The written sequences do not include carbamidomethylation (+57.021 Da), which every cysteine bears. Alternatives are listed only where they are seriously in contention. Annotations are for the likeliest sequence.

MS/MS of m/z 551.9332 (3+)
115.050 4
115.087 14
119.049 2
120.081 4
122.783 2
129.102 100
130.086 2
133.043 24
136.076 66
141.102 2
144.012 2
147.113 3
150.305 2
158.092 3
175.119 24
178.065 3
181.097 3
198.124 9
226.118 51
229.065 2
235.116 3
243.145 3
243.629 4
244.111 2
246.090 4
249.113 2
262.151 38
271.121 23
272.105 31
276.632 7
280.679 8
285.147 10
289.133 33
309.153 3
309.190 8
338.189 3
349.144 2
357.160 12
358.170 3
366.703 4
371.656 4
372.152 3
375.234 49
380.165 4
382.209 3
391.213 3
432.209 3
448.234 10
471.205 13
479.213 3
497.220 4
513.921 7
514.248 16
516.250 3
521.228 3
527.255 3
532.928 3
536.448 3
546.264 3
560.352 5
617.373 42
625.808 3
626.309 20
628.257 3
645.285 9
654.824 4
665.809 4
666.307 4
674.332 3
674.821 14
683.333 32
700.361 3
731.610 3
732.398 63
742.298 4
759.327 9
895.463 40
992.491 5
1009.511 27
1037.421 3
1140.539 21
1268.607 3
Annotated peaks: 175.119 (y1 +R), 262.151 (y2 +S), 375.234 (y3 +L), 617.373 (y4 +K[GG]), 309.190 (y4 2+), 732.398 (y5 +D), 366.703 (y5 2+), 895.463 (y6 +Y), 448.234 (y6 2+), 1009.511 (y7 +N), 1140.539 (y8 +M), 1268.607 (y9 +Q), 683.333 (y10 2+ +P), 289.133 (b2 +CK), 514.248 (b4 +PQ), 645.285 (b5 +M), 759.327 (b6 +N), 380.165 (b6 2+), 1037.421 (b8 +YD), 158.092 (y1-NH3), 674.332 (y10-H2O 2+), 674.821 (y10-NH3 2+), 271.121 (b2-H2O), 272.105 (b2-NH3), 497.220 (b4-NH3), 249.113 (b4-NH3 2+), 628.257 (b5-NH3), 742.298 (b6-NH3), 371.656 (b6-NH3 2+), 133.043 (a1), 198.124 (internal PQ-CO), 226.118 (internal PQ), 246.090 (internal MN), 357.160 (internal PQM), 358.170 (internal DK[GG]), 471.205 (internal PQMN), 136.076 (Y immonium)
First choice: CKPQMNYDK[GG]LSR - 0.98
Mods: a diglycine remnant of ubiquitin on K9 | Calculated monoisotopic mass: 1652.7763 Da | Precursor error: +0.9 ppm | Explained intensity: 72% | Cleavages seen: 10 of 11 | Neutral mass: 1652.778 Da | Order not shown by the fragments: C1-K2

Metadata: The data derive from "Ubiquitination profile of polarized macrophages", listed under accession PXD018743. Biological source: Mus musculus. Urea lysis, DTT reduction, iodoacetamide alkylation, trypsin digestion, C18 desalting, K-ε-GG antibody enrichment (PTMScan); nanoLC on 30 cm C18 column, Q Exactive Plus data-dependent top 10, positive mode. Conditions of this sample: material: macrophages; treatment: interleukin-4; extract: K-ε-GG ubiquitin remnant peptide enrichment. The peptides come from proteins digested with trypsin. Ion dissociation was performed by HCD.